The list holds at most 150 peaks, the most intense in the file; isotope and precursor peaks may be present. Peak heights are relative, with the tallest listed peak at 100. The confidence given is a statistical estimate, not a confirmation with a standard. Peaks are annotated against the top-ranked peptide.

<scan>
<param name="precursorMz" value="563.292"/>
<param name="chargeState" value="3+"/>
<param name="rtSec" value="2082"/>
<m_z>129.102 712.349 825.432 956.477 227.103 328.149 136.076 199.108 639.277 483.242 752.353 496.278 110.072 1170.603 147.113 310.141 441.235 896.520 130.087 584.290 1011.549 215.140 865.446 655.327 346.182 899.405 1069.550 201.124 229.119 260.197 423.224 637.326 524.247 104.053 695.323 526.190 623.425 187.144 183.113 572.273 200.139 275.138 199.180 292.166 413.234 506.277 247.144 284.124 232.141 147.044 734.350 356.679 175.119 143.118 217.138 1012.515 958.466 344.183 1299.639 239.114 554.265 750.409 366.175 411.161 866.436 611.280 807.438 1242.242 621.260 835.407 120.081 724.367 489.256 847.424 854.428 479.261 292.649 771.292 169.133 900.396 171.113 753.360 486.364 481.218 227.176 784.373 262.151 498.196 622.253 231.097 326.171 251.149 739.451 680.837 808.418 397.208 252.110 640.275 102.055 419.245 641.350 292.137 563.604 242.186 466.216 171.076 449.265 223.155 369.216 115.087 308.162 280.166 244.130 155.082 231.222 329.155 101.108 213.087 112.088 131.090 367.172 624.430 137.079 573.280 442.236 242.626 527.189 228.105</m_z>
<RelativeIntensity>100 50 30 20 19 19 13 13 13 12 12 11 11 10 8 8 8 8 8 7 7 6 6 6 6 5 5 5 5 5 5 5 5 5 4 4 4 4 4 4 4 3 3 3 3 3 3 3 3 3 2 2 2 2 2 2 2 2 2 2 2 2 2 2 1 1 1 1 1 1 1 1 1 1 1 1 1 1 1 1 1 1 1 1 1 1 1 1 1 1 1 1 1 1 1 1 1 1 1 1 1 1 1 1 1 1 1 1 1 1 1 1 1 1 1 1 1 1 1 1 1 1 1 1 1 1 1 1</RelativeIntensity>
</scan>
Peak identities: imm. K (101.108); imm. E (102.055); imm. M (104.053); imm. H (110.072); imm. R-NH3 (112.088); imm. Y (136.076); imm. Y isotope (137.079); y1 (175.119); y2 (232.141); b2-NH3 (275.138); b2 (292.166); y5(2+) (292.649); PET-H2O internal (310.141); ETL-H2O internal (326.171); PET internal (328.149); PET internal isotope (329.155); ETL internal (344.183); y3 (346.182); y7(2+) (356.679); GATH internal (367.172); PETL internal (441.235); PETL internal isotope (442.236); y4-NH3 (466.216); y4 (483.242); PETLM internal (572.273); PETLM internal isotope (573.280); y5 (584.290); y6 (655.327); y7-NH3 (695.323); y7 (712.349); y8 (825.432); y9 (956.477); y10 (1069.550); y11 (1170.603); y12 (1299.639)
Call: YKPETLMIGATHNGR
Est. probability: 0.99
Other possibilities: none close
Mods: none
Calculated monoisotopic mass: 1686.8512 Da
Explained intensity: 41%
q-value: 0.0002
Apparently also in the isolation window: IDGTDHLILK, 2+, precursor 562.82. Ions: y1 (147.113); b2 (229.119); y2 (260.197); y4 (486.364); y5 (623.425); b6 (639.277); b7 (752.353); b8 (865.446); y8 (896.520); y9 (1011.549)

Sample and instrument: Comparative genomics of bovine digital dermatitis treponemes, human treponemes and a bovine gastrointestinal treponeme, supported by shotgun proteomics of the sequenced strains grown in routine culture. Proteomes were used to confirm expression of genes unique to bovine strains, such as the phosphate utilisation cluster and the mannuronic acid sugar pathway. The sample: organism: Treponema pedis; material: cell pellet. The protease here was trypsin. MS instrument: Q Exactive.